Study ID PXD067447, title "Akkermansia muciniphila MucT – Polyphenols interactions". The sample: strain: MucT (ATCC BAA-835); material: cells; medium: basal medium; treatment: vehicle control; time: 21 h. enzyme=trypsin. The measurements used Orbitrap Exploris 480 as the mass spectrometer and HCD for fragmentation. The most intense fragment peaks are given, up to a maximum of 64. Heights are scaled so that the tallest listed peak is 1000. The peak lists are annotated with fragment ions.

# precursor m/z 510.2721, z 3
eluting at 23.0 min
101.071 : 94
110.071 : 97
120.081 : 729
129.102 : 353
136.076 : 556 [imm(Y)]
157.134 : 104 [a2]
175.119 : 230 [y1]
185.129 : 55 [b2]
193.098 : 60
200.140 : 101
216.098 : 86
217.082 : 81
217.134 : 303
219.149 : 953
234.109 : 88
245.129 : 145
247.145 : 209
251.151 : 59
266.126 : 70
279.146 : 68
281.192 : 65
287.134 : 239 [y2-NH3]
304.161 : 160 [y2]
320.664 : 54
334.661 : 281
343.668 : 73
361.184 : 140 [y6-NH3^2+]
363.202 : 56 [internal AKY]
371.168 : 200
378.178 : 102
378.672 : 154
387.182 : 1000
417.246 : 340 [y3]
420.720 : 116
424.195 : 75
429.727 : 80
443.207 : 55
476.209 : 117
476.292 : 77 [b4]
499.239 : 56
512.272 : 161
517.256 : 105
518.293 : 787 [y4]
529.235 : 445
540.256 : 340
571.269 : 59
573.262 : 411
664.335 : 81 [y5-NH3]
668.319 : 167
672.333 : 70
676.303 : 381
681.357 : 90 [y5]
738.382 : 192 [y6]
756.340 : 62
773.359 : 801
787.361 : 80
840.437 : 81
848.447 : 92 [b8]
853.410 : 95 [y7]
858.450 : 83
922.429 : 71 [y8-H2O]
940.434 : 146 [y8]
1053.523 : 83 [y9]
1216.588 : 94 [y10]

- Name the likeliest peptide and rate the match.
  IAKYISDGYTLER
Assignment confidence: confident, 99%
Looks chimeric with: FVPFSAHQS/2 at m/z 510.25, with y2 234.109, b2 247.145, y3 371.168, y5 529.235, y6 676.303, y7 773.359